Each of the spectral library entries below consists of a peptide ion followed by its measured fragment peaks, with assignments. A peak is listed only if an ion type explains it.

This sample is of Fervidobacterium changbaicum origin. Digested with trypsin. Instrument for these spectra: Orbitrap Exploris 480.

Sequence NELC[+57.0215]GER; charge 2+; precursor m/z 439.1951
    133.0428 = 29 Imm-C(cam)
    158.0922 = 14 y1-NH3
    175.1187 = 85 y1
    216.0972 = 42 a2
    226.0821 = 19 b2-H2O
    244.0930 = 38 b2
    357.1781 = 11 b3
    361.1845 = 29 y3
    504.1885 = 10 y4-NH3
    521.2127 = 81 y4
    634.2968 = 100 y5
Confidence: 85%